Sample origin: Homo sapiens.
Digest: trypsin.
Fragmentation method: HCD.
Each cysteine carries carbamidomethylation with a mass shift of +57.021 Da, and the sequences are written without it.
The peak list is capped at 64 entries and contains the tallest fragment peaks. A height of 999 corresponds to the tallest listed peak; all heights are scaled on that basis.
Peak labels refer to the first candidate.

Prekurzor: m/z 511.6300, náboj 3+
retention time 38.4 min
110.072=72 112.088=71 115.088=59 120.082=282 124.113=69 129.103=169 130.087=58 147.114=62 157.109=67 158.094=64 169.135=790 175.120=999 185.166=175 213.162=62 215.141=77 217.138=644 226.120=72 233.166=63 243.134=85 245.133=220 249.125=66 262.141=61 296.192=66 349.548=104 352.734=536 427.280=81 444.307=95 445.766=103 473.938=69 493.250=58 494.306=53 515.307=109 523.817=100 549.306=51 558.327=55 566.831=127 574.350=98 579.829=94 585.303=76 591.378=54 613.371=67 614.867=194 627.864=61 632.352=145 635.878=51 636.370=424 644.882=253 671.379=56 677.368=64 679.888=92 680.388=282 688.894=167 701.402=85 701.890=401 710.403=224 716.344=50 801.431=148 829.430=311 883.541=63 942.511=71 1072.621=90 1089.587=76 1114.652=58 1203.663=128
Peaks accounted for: y1 +R (175.120), y3 +LR (444.307), y4 +F (591.378), y4²⁺ (296.192), y5²⁺ +L (352.734), y7²⁺ +GE (445.766), y8²⁺ +R (523.817), y10²⁺ +IE (644.882), y11²⁺ +M (710.403), y11³⁺ (473.938), b2 +IM (245.133), b7 (829.430), b8 +L (942.511), b9 +F (1089.587), b11²⁺ +LR (679.888), y1-H2O (157.109), y1-NH3 (158.094), y3-NH3 (427.280), y4-NH3 (574.350), y8-NH3²⁺ (515.307), y9-NH3²⁺ (579.829), y10-H2O²⁺ (635.878), y10-NH3²⁺ (636.370), y11-H2O²⁺ (701.402), y11-NH3²⁺ (701.890), b11-NH3²⁺ (671.379), a2 (217.138), a7 (801.431), internal IE-CO (215.141), internal IE (243.134), Imm-R-NH3 (112.088), Imm-F (120.082)
Putative peptide: IMIERGELFLRR, 99%
Chemical formula: C68H117N21O17S | Bonds covered: 8 of 11 | From protein: Translation initiation factor eIF2B subunit alpha (EIF2B1, Q14232) | Position in protein: 92-103